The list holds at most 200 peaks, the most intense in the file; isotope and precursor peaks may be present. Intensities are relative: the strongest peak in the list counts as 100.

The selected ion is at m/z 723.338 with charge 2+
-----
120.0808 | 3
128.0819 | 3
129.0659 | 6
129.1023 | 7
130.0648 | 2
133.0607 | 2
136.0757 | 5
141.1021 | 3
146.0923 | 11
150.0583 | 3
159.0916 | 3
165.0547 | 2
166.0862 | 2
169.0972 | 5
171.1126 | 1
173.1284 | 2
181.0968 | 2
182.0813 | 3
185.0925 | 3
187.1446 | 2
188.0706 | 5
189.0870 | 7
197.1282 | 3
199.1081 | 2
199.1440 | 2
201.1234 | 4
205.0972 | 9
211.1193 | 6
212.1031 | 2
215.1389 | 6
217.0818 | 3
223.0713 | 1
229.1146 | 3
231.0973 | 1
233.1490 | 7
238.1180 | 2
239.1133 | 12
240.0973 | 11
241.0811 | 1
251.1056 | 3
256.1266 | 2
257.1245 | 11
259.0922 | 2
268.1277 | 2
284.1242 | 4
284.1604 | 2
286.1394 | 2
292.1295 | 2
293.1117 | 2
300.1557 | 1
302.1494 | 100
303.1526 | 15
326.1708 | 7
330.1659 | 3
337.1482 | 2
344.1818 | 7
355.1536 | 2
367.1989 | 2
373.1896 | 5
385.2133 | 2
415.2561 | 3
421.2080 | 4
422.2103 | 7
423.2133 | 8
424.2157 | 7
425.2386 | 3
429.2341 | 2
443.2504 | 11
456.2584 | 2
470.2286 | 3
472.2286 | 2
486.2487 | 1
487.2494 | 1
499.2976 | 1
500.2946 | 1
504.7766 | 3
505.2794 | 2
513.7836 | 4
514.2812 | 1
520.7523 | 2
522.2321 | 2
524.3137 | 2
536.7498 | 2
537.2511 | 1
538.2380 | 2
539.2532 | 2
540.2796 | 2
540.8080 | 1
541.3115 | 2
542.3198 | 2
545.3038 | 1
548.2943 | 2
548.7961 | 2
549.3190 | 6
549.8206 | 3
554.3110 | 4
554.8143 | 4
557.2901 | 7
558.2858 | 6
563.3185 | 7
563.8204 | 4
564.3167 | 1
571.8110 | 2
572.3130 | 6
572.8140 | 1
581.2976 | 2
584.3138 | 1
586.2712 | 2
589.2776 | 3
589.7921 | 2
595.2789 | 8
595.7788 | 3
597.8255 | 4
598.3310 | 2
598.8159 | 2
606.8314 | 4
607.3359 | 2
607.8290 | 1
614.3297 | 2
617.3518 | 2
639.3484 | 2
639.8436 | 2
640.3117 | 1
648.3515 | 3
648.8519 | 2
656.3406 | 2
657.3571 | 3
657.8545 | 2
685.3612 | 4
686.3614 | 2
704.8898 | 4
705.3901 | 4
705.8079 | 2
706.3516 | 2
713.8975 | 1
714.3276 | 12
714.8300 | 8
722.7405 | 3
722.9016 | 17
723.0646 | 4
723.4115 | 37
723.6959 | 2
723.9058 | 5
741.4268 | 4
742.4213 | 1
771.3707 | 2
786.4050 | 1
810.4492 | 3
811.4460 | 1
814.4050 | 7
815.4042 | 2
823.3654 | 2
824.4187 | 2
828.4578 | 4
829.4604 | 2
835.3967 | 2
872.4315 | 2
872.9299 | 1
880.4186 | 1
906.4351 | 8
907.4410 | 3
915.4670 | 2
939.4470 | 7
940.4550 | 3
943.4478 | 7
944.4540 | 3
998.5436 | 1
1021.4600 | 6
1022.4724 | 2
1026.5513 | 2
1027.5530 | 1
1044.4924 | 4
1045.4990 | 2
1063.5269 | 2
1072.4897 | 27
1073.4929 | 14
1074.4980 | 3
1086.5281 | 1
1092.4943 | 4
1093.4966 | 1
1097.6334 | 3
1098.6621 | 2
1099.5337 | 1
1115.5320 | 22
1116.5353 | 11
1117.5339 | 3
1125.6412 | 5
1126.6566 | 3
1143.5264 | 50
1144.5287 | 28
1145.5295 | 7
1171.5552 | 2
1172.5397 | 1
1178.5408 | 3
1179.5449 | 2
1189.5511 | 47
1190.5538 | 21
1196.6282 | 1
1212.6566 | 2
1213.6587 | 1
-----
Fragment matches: {"150.06": "y(1)", "239.11": "b(2)-H2O", "240.10": "b(2)-NH3", "251.11": "y(2)", "257.12": "b(2)", "284.12": "internal PAD", "300.16": "internal ALD", "330.17": "internal LDT", "337.15": "b(3)-NH3", "456.26": "internal RALD", "522.23": "b(5)-H2O", "538.24": "y(10)-NH3++", "586.27": "y(11)-H2O++", "589.28": "b(11)-H2O++", "595.28": "y(11)++", "595.78": "y(11)++ M+1", "706.35": "y(6)", "714.33": "precursor-H2O++", "714.83": "precursor-H2O++ M+1", "835.40": "y(7)", "906.44": "y(8)", "907.44": "y(8) M+1", "1021.46": "y(9)", "1022.47": "y(9) M+1", "1092.49": "y(10)", "1093.50": "y(10) M+1", "1178.54": "b(11)-NH3", "1179.54": "b(11)-NH3 M+1", "1189.55": "y(11)", "1190.55": "y(11) M+1"}
Top candidate: QQPADAERALDTM
Confidence: secure
PTMs: none; Molecular formula: C58H96N18O23S; Calculated mass: 1444.6616 Da; Share of listed intensity explained: 20%; Backbone bonds with an ion: 8 of 12; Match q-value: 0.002; Neutral mass: 1444.661 Da

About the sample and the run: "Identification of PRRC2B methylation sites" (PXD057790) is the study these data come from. The biological material was derived from Homo sapiens. The digest was prepared with chymotrypsin. Peptides were fragmented with HCD and the spectra were recorded on Q Exactive.